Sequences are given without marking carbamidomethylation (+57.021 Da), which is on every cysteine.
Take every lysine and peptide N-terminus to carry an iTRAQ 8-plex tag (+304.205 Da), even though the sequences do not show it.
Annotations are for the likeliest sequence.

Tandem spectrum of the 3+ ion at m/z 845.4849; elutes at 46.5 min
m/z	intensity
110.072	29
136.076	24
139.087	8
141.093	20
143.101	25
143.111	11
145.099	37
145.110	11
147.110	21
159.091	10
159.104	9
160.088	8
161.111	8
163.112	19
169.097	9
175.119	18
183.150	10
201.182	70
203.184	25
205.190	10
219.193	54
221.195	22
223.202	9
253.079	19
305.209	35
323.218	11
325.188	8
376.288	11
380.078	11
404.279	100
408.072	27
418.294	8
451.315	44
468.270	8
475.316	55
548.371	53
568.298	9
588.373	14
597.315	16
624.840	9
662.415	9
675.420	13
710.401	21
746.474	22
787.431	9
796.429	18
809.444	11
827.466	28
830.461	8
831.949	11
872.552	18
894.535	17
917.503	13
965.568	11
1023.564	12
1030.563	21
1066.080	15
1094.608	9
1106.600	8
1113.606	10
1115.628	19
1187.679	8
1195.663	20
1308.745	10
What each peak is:
y1+ +K	451.315
y2+ +P	548.371
y3+ +N	662.415
y5+ +PL	872.552
y7+ +E[Cation:Na]A	1094.608
y8+ +T	1195.663
y9+ +L	1308.745
y16++	1030.563
y17++ +A	1066.080
b1+ +V	404.279
b2+ +A	475.316
b5+ +PEE	830.461
b6+ +S	917.503
b8+ +PV	1113.606
a1+	376.288
int. PLN	325.188
Best candidate: VAPEESPVLLTEAPLNPK with a sodium ion in place of a proton (+21.982 Da) (unlocalised) (confidence 90%)

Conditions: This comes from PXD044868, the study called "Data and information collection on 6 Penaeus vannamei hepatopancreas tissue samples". Sample: Penaeus vannamei. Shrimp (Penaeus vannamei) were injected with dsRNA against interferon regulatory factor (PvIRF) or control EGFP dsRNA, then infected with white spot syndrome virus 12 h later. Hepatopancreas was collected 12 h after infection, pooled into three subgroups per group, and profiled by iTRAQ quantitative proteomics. Protein cleavage by trypsin. These spectra were measured on Q Exactive HF.